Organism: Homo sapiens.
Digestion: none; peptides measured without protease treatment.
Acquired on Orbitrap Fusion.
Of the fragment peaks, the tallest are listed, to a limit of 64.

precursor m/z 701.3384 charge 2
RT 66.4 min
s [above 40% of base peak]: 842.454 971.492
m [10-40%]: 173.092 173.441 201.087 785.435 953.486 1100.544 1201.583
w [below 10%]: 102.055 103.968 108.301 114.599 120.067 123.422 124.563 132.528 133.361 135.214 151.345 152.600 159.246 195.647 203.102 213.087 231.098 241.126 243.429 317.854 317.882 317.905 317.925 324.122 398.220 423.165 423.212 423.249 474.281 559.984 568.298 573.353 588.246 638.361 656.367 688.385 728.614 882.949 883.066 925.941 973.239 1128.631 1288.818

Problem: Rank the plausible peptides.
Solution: AETEEGPDVLRW
Est. probability: 0.99

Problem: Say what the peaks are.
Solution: 102.055 [immonium E]; 173.092 [a2]; 201.087 [b2]; 203.102 [internal ET-CO]; 213.087 [internal PD]; 231.098 [internal ET]; 474.281 [y3]; 573.353 [y4]; 688.385 [y5]; 785.435 [y6]; 842.454 [y7]; 953.486 [y8-H2O]; 971.492 [y8]; 1100.544 [y9]; 1201.583 [y10]

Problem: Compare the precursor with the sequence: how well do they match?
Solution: The calculated m/z comes out at 701.3359, for an error of +3.6 ppm.

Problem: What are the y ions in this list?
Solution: y3, y4, y5, y6, y7, y8, y9 and y10.

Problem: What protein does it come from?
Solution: Protein transport protein Sec23A (SEC23A, Q15436), residues 534 to 545.